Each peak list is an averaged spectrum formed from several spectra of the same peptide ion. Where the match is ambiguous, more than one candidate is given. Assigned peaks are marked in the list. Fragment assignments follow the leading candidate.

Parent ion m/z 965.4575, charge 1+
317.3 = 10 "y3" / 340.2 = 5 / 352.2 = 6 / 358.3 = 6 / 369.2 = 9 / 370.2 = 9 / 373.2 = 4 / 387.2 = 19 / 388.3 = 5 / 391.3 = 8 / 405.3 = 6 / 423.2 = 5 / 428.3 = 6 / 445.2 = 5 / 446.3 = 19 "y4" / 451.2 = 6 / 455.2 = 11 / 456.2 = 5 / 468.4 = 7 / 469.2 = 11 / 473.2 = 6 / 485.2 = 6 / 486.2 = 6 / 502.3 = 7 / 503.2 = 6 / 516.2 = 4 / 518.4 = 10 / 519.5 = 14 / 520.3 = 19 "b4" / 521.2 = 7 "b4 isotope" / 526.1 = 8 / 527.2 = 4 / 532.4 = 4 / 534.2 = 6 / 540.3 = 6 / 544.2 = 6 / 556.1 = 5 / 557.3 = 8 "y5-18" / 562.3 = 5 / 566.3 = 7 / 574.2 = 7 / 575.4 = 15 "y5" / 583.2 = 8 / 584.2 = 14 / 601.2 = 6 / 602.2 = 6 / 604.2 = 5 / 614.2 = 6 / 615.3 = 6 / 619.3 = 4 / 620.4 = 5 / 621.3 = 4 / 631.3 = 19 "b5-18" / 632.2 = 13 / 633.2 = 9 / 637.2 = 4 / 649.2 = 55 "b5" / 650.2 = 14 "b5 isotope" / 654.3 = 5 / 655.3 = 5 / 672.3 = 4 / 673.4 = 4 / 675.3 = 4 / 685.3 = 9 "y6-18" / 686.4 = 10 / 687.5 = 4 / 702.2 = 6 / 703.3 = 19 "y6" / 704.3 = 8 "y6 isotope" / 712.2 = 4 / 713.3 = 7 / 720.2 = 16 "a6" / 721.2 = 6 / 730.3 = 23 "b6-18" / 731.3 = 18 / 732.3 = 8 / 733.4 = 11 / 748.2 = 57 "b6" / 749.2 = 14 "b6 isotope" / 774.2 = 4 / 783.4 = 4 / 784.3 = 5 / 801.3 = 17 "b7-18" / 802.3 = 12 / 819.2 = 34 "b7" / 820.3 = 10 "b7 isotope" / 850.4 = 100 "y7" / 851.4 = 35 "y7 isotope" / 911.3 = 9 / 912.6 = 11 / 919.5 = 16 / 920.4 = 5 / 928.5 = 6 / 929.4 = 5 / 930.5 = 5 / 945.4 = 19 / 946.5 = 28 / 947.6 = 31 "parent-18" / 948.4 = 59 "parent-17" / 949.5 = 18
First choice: DFQEEVAK, 99%
Mods: none
Matched intensity: 51%
Bond coverage: 7 of 7
Protein match: Formate dehydrogenase-O iron-sulfur subunit (fdoH, P0AAJ5)
Position in protein: 25-32
Order taken from the database: none

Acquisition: This one is from Escherichia coli. Peptide fragmentation: CID. Fragment m/z values are accurate only to about 0.5.